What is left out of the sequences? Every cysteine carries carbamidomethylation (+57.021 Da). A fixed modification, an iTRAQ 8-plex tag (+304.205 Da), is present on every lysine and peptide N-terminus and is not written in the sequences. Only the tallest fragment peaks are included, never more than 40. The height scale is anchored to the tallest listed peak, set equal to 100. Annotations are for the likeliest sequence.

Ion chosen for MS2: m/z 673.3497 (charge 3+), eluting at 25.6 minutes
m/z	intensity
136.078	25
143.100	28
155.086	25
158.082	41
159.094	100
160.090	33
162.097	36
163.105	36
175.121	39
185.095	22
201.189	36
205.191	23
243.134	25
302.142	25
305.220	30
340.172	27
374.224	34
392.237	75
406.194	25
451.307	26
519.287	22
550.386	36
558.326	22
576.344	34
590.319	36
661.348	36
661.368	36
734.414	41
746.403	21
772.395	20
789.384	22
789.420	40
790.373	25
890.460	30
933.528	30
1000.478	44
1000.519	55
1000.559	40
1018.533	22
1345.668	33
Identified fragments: y1 at 175.121, y3^2 at 160.090, y5 at 519.287, y6 at 590.319, y7 at 661.368, y8 at 789.420, y10 at 1000.519, b1 at 392.237, b5 at 890.460, b6 at 1018.533, y3-NH3 at 302.142, y8-NH3 at 772.395, b3-H2O at 558.326, Imm-W at 159.094
Match: SPSWQQPNQAALSSGR
Chance of being right: 0.99
Competing matches: none
PTMs: only the fixed ones | Molecular formula: C79[13C]7H136N27[15N]O28 | Monoisotopic mass: 2017.0284 Da | Intensity explained: 41% | Bond coverage: 9 of 15 | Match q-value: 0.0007 | Observed mass: 2017.027 Da | Order taken from the database: P2-Q5, P7-N8, L12-S13, S14-G15

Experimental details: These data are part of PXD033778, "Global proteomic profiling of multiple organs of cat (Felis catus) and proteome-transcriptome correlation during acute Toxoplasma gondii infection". Taxonomy: Felis catus. Sample details: time: 7 days post-infection. Digestion of the proteins employed trypsin. Spectra were acquired on TripleTOF 5600.